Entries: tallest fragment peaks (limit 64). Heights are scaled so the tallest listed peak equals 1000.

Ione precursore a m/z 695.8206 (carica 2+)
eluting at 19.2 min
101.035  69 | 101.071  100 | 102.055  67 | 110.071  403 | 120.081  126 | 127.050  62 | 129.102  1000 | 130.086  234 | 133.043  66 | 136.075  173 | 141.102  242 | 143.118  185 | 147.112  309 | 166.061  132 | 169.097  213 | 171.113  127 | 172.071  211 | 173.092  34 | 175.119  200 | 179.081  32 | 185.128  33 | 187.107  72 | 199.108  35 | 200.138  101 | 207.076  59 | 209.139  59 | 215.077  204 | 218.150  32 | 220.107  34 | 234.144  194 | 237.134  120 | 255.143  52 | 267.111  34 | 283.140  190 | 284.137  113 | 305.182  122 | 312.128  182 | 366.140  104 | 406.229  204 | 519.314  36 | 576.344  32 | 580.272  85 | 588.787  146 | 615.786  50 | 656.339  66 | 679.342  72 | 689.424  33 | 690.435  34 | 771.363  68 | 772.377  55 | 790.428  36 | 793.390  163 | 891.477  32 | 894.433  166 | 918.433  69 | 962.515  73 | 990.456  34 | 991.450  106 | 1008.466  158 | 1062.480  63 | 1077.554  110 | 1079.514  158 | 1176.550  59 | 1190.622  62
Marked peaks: {"y1": 147.112, "y2": 234.144, "y3": 305.182, "y4": 406.229, "y5": 519.314, "y6": 679.342, "y7": 793.390, "y8": 894.433, "y9": 1008.466, "y10": 1079.514, "y11++": 588.787, "b1": 101.035, "b2": 215.077, "b3": 312.128, "y1-H2O": 129.102, "y1-NH3": 130.086, "y9-H2O": 990.456, "y9-NH3": 991.450, "y10-NH3": 1062.480, "y11-NH3++": 580.272, "b4-NH3": 366.140, "a3": 284.137, "int(NPA)": 283.140, "immonium C(cam)": 133.043}
Potential peptides:
#1 [Carbamyl]-GNPANTNC[Carbamidomethyl]LTASK (prob. 99%)
Modified residues: carbamylation on the N-terminus and carbamidomethylation on C8 | Monoisotopic mass: 1389.6307 Da | Bond coverage: 12 of 12 | Protein: Malate dehydrogenase, cytoplasmic (MDH1, P40925) | Protein positions: 130-142 | Observed mass: 1389.627 Da | Order not fixed by the main ion series: none

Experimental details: Sample from Homo sapiens. Recorded for this sample: material: lung tissue; clinical group: lung squamous cell carcinoma tumor; method: label-free LC-MS/MS, Q Exactive, basic reversed-phase fractionation; fraction: bRPLC fraction 03. The data were collected using HCD fragmentation.